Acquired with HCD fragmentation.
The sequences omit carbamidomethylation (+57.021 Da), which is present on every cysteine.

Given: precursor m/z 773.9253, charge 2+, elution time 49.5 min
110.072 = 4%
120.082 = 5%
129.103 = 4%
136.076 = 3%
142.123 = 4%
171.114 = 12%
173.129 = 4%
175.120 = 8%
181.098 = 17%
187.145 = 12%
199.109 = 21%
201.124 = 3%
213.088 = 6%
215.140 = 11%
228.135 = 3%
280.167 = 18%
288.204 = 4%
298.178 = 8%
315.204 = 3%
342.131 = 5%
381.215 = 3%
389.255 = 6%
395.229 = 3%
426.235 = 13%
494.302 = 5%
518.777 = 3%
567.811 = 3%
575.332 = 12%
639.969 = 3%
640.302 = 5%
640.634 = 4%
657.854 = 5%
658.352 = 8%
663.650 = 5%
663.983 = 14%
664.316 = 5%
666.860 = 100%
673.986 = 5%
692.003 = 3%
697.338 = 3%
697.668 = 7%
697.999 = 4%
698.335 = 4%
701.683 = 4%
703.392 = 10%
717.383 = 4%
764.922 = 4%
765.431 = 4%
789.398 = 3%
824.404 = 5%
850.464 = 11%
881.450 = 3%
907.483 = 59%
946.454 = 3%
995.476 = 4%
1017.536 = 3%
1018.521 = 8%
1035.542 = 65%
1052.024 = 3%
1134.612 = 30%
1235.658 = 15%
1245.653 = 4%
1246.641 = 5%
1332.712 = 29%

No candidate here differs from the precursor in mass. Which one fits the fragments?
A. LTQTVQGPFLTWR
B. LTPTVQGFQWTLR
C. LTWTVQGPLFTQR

B, peptide LTPTVQGFQWTLR. Ion matches (b and y): 6 for A, 15 for B and 6 for C.

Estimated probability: 0.99
Peak labels: 175.12 [y1]; 288.20 [y2]; 389.26 [y3]; 575.33 [y4]; 703.39 [y5]; 850.46 [y6]; 907.48 [y7]; 1035.54 [y8]; 1134.61 [y9]; 567.81 [y9(2+)]; 1235.66 [y10]; 1332.71 [y11]; 666.86 [y11(2+)]; 717.38 [y12(2+)]; 215.14 [b2]; 1017.54 [y8-H2O]; 1018.52 [y8-NH3]; 657.85 [y11-H2O(2+)]; 658.35 [y11-NH3(2+)]; 395.23 [b4-H2O]; 494.30 [b5-H2O]; 187.15 [a2]; 764.92 [precursor-H2O(2+)]; 171.11 [internal TP-CO]; 173.13 [internal TV-CO]; 181.10 [internal TP-H2O]; 199.11 [internal TP]; 201.12 [internal TV]; 228.14 [internal VQ]; 280.17 [internal PTV-H2O]; 298.18 [internal PTV]; 426.24 [internal PTVQ]; 120.08 [imm. F]; 765.43 [precursor-H2O(2+)+i]